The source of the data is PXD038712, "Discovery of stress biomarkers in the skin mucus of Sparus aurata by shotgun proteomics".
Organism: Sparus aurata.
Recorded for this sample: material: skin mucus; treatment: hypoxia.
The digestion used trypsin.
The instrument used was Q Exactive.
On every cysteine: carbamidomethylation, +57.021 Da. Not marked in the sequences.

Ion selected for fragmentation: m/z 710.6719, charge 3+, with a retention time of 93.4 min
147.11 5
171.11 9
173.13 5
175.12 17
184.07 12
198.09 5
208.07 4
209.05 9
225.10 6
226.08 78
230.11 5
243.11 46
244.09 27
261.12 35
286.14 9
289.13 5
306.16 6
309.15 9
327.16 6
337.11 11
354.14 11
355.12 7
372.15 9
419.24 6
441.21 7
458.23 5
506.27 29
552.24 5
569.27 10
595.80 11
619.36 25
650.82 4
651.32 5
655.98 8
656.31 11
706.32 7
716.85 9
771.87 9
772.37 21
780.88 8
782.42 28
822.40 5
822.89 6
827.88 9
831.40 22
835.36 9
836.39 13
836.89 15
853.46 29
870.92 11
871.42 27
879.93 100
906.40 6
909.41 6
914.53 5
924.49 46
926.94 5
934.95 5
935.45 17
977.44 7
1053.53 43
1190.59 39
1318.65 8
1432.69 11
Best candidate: [Acetyl]-SNQPTQNQHEAAYLSLMR
Probability: 99%
Error: -1.0 ppm
Bond coverage: 16 of 17
Precursor neutral mass: 2128.994 Da
Order not shown by the fragments: S1-N2
Assigned peaks:
y_1+ 175.12
y_2+ 306.16
y_3+ 419.24
y_4+ 506.27
y_5+ 619.36
y_6+ 782.42
y_7+ 853.46
y_8+ 924.49
y_9+ 1053.53
y_10+ 1190.59
y_10++ 595.80
y_11+ 1318.65
y_12+ 1432.69
y_12++ 716.85
y_13++ 780.88
y_14++ 831.40
y_15++ 879.93
b_2+ 244.09
b_3+ 372.15
y_2-NH3+ 289.13
y_11-H2O++ 650.82
y_13-H2O++ 771.87
y_13-NH3++ 772.37
y_14-H2O++ 822.40
y_14-NH3++ 822.89
y_15-H2O++ 870.92
y_15-NH3++ 871.42
y_16-H2O++ 934.95
y_16-NH3++ 935.45
b_2-H2O+ 226.08
b_3-H2O+ 354.14
b_3-NH3+ 355.12
b_5-H2O+ 552.24
internal TQ 230.11
internal NQ 243.11
internal QPT-H2O 309.15
internal QPT 327.16
internal NQPT 441.21
internal PTQNQ 569.27
internal PTQNQH 706.32
y_11-H2O++ isotope 651.32